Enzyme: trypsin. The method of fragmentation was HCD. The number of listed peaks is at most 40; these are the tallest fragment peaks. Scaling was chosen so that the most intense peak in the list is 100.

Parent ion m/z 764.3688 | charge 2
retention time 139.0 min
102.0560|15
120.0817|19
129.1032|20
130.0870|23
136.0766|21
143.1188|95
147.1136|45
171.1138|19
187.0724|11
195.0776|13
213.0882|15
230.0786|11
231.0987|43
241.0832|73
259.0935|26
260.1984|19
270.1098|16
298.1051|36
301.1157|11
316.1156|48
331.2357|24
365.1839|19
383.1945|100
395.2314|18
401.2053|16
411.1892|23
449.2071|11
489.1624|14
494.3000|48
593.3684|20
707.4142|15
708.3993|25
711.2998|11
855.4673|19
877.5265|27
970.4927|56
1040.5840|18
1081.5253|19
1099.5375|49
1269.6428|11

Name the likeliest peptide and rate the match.
EEGIEN[+0.9840]FDVYAIK
Certainty: almost certain

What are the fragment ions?
147.11 → y1
260.20 → y2
331.24 → y3
494.30 → y4
593.37 → y5
708.40 → y6
855.47 → y7
970.49 → y8
1099.54 → y9
1269.64 → y11
259.09 → b2
316.12 → b3
129.10 → y1-H2O
130.09 → y1-NH3
1081.53 → y9-H2O
241.08 → b2-H2O
298.11 → b3-H2O
411.19 → b4-H2O
102.06 → a1
231.10 → a2
143.12 → int GI-CO
171.11 → int GI
187.07 → int EG
449.21 → int DVYA
120.08 → Imm-F
136.08 → Imm-Y

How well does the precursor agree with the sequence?
Theory gives m/z 764.3643; the error is then +5.9 ppm.